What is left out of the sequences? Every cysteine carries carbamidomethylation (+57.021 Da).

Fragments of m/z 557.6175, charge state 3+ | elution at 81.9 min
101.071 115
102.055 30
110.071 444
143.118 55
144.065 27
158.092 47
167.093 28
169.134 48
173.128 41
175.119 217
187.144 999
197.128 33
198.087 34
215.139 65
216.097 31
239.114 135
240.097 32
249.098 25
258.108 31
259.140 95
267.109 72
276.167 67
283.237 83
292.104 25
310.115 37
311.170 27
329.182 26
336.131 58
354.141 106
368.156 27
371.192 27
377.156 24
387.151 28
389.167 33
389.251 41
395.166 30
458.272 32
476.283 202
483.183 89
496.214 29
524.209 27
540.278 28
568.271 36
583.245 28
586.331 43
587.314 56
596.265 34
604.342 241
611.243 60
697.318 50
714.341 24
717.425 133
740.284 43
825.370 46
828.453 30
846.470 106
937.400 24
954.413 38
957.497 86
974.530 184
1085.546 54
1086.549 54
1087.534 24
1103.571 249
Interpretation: TIDTHEQEIQSLTR, 99%
Mods: none | Elemental formula: C69H115N21O27 | Precursor mass error: +2.1 ppm | Bond coverage: 10 of 13 | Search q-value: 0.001
Peak labels:
175.119,y1
276.167,y2
389.251,y3
476.283,y4
604.342,y5
717.425,y6
846.470,y7
974.530,y8
1103.571,y9
215.139,b2
568.271,b5
697.318,b6
825.370,b7
954.413,b8
158.092,y1-NH3
259.140,y2-NH3
458.272,y4-H2O
586.331,y5-H2O
587.314,y5-NH3
828.453,y7-H2O
957.497,y8-NH3
1086.549,y9-NH3
197.128,b2-H2O
937.400,b8-NH3
187.144,a2
540.278,a5
198.087,internal-QS-H2O
216.097,internal-QS
239.114,internal-TH
240.097,internal-EQ-H2O
249.098,internal-HE-H2O
258.108,internal-EQ
267.109,internal-HE
311.170,internal-IQS-H2O
329.182,internal-IQS
336.131,internal-DTH-H2O
354.141,internal-DTH
368.156,internal-THE
371.192,internal-QEI
377.156,internal-HEQ-H2O
387.151,internal-EQE
395.166,internal-HEQ
483.183,internal-DTHE
496.214,internal-THEQ
524.209,internal-HEQE
101.071,imm(Q)
102.055,imm(E)
110.071,imm(H)

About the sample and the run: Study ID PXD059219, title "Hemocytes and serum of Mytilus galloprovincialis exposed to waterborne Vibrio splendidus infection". Sample organism: Mytilus galloprovincialis. Recorded for this sample: run type: fraction series; material: hemocytes; tmt mix: 5 control and 5 Vibrio splendidus infected pools; fraction: high pH fraction 1. Peptides were generated by digestion with trypsin. These spectra were measured on LTQ Orbitrap Elite.